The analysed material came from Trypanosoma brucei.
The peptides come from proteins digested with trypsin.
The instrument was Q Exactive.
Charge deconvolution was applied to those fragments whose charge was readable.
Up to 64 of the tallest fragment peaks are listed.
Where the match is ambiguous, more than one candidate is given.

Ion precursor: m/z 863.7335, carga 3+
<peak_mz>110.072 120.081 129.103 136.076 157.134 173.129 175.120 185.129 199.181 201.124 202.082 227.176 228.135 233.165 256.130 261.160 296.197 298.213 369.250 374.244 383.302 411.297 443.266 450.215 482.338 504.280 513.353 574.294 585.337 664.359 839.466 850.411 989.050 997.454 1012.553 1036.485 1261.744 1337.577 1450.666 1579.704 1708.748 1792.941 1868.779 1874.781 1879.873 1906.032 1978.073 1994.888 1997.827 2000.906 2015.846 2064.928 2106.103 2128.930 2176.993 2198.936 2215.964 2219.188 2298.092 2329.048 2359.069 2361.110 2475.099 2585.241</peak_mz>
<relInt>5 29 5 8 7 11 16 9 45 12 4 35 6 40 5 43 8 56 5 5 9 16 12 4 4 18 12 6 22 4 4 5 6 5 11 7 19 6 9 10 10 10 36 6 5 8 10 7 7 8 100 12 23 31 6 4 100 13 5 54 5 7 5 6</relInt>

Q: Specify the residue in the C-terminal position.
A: R, that is, arginine.

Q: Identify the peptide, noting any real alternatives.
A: LFISIFC[Carbamidomethyl]EELGEDRTC[Carbamidomethyl]DTVER
Assignment confidence: 0.99
Alternatives: none in contention

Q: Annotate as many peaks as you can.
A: 175.120 = y1; 504.280 = y4; 1036.485 = y8; 1337.577 = y11; 1450.666 = y12; 1579.704 = y13; 1708.748 = y14; 1868.779 = y15; 2015.846 = y16; 2128.930 = y17; 2215.964 = y18; 2329.048 = y19; 261.160 = b2; 374.244 = b3; 1997.827 = y16-H2O; 2198.936 = y18-NH3; 443.266 = b4-H2O; 233.165 = a2; 173.129 = internal IS-CO; 201.124 = internal IS; 120.081 = imm F